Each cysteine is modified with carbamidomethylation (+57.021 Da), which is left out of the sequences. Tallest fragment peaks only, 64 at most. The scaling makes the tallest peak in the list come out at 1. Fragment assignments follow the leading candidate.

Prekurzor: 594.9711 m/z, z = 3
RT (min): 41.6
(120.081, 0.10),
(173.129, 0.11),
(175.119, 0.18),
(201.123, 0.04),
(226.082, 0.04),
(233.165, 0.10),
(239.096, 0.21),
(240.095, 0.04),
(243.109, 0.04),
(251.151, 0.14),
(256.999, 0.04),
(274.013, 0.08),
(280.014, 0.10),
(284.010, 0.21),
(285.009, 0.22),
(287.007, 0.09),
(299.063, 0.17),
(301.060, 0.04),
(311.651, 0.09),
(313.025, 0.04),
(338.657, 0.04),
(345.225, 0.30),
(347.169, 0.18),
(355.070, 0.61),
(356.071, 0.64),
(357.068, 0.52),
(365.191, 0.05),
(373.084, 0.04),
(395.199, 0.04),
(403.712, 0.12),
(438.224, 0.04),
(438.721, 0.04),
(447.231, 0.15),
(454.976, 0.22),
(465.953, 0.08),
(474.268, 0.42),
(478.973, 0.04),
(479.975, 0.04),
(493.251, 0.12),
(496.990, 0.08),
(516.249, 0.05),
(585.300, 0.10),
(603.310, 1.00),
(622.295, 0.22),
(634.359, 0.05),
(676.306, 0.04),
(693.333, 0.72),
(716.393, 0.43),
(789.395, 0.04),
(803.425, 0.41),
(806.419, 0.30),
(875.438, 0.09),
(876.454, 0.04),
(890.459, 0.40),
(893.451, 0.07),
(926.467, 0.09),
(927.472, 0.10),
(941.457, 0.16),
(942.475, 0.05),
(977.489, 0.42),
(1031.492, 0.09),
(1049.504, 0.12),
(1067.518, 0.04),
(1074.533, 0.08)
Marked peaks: y1 +R 175.119 | y3 +GL 345.225 | y4 +E 474.268 | y5 +E 603.310 | y6 +I 716.393 | y7 +S 803.425 | y8 +S 890.459 | y9 +S 977.489 | b2 +LH 251.151 | b3 +N 365.191 | b4 +Q 493.251 | b5 +Q(deam) 622.295 | b5++ 311.651 | b6 +A 693.333 | b6++ 347.169 | b7 +L 806.419 | b7++ 403.712 | b8 +S 893.451 | b8++ 447.231 | b10 +SS 1067.518 | y5-H2O 585.300 | b6-NH3 676.306 | b6-NH3++ 338.657 | b7-NH3 789.395 | b7-NH3++ 395.199 | b8-H2O 875.438 | b8-H2O++ 438.224 | b10-H2O 1049.504 | int. LS-CO 173.129 | int. LS 201.123 | int. NQ 243.109
Best candidate: LHNQQ(deam)ALSSSIEEGLR, strong or LHNQ(deam)QALSSSIEEGLR, very weak
Same sequence; the site is what is uncertain.
PTMs: deamidation on Q5; Calculated mass: 1781.8908 Da; Precursor error: +0.4 ppm; Explained intensity: 59%; Cleavages seen: 13 of 15; Protein match: E3 ubiquitin-protein ligase RING1 (RING1, Q06587); Species: Homo sapiens; Order not shown by the fragments: L1-H2, G14-L15

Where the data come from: Species of origin: Homo sapiens. The digestion used trypsin. Fragmentation = HCD.